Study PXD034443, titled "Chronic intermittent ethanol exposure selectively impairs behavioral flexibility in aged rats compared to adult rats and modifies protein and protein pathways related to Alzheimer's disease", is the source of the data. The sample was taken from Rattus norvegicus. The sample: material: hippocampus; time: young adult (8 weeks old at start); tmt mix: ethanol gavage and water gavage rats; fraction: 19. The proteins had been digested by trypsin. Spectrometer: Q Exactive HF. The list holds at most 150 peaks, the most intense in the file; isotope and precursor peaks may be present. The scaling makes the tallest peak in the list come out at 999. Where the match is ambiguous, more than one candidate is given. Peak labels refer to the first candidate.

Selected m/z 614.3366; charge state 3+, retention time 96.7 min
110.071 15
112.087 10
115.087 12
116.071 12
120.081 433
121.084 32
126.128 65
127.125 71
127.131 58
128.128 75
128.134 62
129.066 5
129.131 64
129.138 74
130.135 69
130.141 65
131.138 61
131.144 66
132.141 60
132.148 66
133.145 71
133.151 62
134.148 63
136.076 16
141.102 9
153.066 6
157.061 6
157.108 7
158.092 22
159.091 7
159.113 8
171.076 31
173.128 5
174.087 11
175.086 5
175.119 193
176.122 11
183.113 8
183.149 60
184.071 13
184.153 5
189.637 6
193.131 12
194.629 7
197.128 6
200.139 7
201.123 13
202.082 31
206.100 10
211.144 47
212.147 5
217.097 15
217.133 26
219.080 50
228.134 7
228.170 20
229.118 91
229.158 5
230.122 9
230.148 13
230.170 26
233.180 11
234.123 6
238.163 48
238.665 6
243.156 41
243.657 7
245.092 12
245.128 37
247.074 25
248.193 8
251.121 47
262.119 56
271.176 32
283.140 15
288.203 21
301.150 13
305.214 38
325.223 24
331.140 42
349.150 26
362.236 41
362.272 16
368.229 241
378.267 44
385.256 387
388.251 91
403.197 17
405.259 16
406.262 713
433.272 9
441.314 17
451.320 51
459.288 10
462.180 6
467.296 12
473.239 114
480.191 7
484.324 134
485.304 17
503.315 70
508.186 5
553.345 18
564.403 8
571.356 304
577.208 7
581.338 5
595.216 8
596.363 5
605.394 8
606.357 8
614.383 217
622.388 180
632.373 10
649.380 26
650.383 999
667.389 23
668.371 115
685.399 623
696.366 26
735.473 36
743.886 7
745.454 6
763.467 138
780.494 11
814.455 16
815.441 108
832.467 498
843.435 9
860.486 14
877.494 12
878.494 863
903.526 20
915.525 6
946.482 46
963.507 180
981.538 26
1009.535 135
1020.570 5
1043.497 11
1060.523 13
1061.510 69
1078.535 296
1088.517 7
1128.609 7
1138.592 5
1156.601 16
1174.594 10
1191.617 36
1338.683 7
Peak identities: 175.12 y1 +R | 288.20 y2 +L | 385.26 y3 +P | 193.13 y3²⁺ | 484.32 y4 +V | 571.36 y5 +S | 685.40 y6 +N | 832.47 y7 +F | 963.51 y8 +M | 1078.54 y9 +D | 1191.62 y10 +I | 1338.68 y11 +F | 406.26 b1 +(tmtpro)-T | 503.32 b2 +P | 650.38 b3 +F | 763.47 b4 +I | 878.49 b5 +D | 1009.54 b6 +M | 1156.60 b7 +F | 157.11 y1-H2O | 158.09 y1-NH3 | 271.18 y2-NH3 | 368.23 y3-NH3 | 467.30 y4-NH3 | 553.35 y5-H2O | 667.39 y6-H2O | 668.37 y6-NH3 | 814.46 y7-H2O | 815.44 y7-NH3 | 946.48 y8-NH3 | 1060.52 y9-H2O | 1061.51 y9-NH3 | 1174.59 y10-NH3 | 485.30 b2-H2O | 632.37 b3-H2O | 745.45 b4-H2O | 860.49 b5-H2O | 1138.59 b7-H2O | 378.27 a1 | 622.39 a3 | 735.47 a4 | 981.54 a6 | 1128.61 a7 | 174.09 int(NS-CO) | 183.15 int(PL-CO) | 184.07 int(NS-H2O) | 197.13 int(VP) | 201.12 int(ID-CO) | 202.08 int(NS) | 211.14 int(PL) | 217.13 int(PF-CO) | 219.08 int(DM-CO) | 229.12 int(ID) | 234.12 int(FN-CO) | 245.13 int(PF) | 247.07 int(DM) | 262.12 int(FN) | 283.14 int(NSV-H2O) | 301.15 int(NSV) | 331.14 int(FNS-H2O) | 349.15 int(FNS) | 473.24 int(PFID) | 480.19 int(MFNS) | 508.19 int(DMFN) | 112.09 immonium R-NH3 | 120.08 immonium F | 305.21 intact tag | 126.13 reporter | 127.13 reporter | 127.13 reporter | 128.13 reporter | 128.13 reporter | 129.13 reporter | 129.14 reporter | 130.14 reporter | 130.14 reporter | 131.14 reporter | 131.14 reporter | 132.14 reporter | 132.15 reporter | 133.15 reporter | 133.15 reporter | 134.15 reporter | 121.08 immonium F M+1 | 176.12 y1 M+1 | 184.15 int(PL-CO) M+1 | 212.15 int(PL) M+1 | 230.12 int(ID) M+1
Possible identities: {"(tmtpro)-TPFIDMFNSVPLR": "99%"}
Chemical formula: C79[13C]7H134N18[15N]2O22S
Precursor error: +0.1 ppm
Bonds covered: 12 of 12
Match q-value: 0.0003
Protein: Non-lysosomal glucosylceramidase (Gba2, Q5M868)
Residues: 126-138
Precursor neutral mass: 1839.988 Da
Order not fixed by the main ion series: none